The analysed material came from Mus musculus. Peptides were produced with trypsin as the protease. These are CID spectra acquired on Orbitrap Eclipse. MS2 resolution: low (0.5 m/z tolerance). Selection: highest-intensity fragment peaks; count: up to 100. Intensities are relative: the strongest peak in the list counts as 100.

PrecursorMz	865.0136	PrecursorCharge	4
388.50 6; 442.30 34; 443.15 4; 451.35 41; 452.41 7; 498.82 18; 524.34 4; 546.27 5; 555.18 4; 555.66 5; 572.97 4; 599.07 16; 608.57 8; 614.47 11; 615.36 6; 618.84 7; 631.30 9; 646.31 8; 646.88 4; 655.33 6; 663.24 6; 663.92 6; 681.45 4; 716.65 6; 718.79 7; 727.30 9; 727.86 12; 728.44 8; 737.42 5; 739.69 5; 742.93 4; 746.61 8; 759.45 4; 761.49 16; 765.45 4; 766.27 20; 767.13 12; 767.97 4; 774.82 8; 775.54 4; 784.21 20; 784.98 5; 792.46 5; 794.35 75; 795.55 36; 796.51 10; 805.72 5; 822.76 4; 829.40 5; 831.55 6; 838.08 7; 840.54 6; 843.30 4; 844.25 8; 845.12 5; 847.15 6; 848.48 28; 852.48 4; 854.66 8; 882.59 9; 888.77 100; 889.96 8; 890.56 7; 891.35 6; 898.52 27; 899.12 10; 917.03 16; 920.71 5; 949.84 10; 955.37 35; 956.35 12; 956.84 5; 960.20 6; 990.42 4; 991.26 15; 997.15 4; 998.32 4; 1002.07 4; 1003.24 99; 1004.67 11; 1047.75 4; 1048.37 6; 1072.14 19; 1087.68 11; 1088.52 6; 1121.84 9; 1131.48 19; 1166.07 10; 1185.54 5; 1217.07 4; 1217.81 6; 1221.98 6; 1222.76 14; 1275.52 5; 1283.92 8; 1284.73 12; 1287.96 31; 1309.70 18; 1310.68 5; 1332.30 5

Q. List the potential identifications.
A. (tmtpro)-VQVYPPVGAM(ox)SVLTQLQESLLK(tmtpro)K(tmtpro)
Confidence: 0.99

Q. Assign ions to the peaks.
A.
451.35 → y1
442.30 → y2 2+
498.82 → y3 2+
599.07 → y5 2+
784.21 → y8 2+
898.52 → y10 2+
955.37 → y11 2+
1004.67 → y12 2+
1048.37 → y13 2+
1121.84 → y14 2+
1283.92 → y18 2+
1332.30 → y19 2+
888.77 → y19 3+
794.35 → b4
1087.68 → b7
608.57 → b9 2+
774.82 → b12 2+
1131.48 → b18 2+
1287.96 → b21 2+
614.47 → b3-NH3
452.41 → y1 iso1
615.36 → b3-NH3 iso1
795.55 → b4 iso1
1088.52 → b7 iso1